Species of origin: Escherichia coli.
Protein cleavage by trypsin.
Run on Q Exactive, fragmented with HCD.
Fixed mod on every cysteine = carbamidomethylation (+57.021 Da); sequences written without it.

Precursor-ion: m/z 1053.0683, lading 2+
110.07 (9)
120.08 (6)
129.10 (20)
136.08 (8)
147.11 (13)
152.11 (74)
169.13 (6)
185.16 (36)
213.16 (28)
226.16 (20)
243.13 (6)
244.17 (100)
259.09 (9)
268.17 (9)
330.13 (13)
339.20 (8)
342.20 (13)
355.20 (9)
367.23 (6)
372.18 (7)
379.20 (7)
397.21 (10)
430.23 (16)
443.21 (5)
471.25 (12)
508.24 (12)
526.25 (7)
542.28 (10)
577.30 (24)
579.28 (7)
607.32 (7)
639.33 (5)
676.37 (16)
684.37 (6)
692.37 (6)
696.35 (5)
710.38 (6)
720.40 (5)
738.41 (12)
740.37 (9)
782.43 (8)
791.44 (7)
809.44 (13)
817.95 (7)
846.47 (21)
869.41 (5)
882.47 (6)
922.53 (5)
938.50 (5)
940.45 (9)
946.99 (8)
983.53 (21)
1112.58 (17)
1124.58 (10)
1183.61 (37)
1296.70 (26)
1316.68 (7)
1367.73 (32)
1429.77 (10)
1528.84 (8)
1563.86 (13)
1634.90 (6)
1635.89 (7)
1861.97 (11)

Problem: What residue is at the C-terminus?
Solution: K, lysine.

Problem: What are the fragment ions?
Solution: 110.07 imm H, 120.08 imm F, 129.10 y1-H2O, 147.11 y1, 185.16 a2, 213.16 b2, 226.16 y2-H2O, 243.13 IE internal, 244.17 y2, 259.09 EE internal, 268.17 AK(cr) internal, 330.13 EEA internal, 339.20 AK(cr)A internal, 342.20 b3, 355.20 y3-H2O, 372.18 IEE internal, 379.20 EAK(cr)-H2O internal, 397.21 EAK(cr) internal, 430.23 y4, 471.25 b4, 526.25 EEAK(cr) internal, 542.28 b5, 577.30 y5, 676.37 y6, 684.37 y13++, 720.40 b6-H2O, 738.41 b6, 782.43 y14++, 809.44 b7, 817.95 y15++, 846.47 y8, 882.47 y16++, 922.53 b8, 946.99 y17++, 983.53 y9, 1112.58 y10, 1183.61 y11, 1296.70 y12, 1316.68 b12, 1367.73 y13, 1429.77 b13, 1528.84 b14, 1563.86 y14, 1634.90 y15, 1635.89 y15 isotope, 1861.97 b17

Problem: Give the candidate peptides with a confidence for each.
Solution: {"VIEEAK(cr)ALAEHGIVFGEPK": "secure"}

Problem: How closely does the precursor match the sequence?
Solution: theoretical_mz=1053.0675; error=+0.8 ppm.